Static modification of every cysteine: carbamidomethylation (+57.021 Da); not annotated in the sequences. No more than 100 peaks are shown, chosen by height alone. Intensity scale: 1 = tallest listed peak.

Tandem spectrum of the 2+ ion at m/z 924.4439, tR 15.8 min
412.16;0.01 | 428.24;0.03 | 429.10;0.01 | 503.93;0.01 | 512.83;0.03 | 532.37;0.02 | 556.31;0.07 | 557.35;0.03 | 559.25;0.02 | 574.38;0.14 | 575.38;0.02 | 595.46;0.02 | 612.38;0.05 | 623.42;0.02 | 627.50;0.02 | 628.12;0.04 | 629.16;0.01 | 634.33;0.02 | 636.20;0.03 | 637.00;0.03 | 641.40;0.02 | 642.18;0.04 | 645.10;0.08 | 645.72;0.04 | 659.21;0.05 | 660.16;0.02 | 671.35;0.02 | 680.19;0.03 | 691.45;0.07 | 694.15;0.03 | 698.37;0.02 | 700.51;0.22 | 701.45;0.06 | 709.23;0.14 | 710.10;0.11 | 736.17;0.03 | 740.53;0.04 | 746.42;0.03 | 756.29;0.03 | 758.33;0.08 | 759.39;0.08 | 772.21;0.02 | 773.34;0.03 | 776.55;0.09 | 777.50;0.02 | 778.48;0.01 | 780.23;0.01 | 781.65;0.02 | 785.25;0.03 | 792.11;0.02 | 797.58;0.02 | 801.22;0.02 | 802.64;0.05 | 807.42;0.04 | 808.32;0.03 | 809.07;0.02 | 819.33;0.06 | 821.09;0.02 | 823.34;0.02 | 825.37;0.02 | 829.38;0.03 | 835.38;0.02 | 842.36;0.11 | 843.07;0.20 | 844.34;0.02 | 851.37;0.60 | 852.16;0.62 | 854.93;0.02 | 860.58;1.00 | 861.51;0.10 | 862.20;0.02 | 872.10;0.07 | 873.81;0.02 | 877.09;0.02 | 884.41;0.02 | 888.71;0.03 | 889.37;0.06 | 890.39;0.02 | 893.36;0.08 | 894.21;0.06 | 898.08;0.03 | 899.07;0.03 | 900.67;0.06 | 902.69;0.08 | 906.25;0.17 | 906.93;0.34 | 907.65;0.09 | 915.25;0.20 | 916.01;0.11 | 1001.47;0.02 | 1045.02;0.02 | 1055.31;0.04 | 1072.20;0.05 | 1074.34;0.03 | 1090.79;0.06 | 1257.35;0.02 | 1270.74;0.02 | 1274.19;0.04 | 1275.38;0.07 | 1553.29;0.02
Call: TLTDEVNSPDSDRRDK
Reliability: 0.99
Calculated monoisotopic mass: 1846.8657 Da; Precursor mass error: +4.1 ppm; Share of listed intensity explained: 38%; Bonds covered: 6 of 15; Source protein: SWI/SNF complex subunit SMARCC2 (SMARCC2, Q8TAQ2); Position in protein: 276-291; Organism: Homo sapiens; Order taken from the database: T1-E5, V6-N7, P9-D10, S11-D12, R13-D15
Fragment matches: 574.38 (y4) | 575.38 (y4 iso1) | 645.10 (y11++) | 700.51 (y12-H2O++) | 759.39 (y6-NH3) | 773.34 (b7) | 776.55 (y6) | 777.50 (y6 iso1) | 842.36 (b8-H2O) | 851.37 (b15++) | 860.58 (b8) | 861.51 (b8 iso1) | 915.25 (precursor-H2O++) | 1270.74 (y11-H2O)

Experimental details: The analysed material came from Homo sapiens. Recorded for this sample: material: cultured cells; health: colorectal cancer; mixed cell lines: SW480 (non-metastatic) and SW620 (metastatic). Digestion of the proteins employed trypsin. For these measurements the instrument was LTQ Orbitrap Velos. Expect fragment mass errors of up to 0.5 m/z.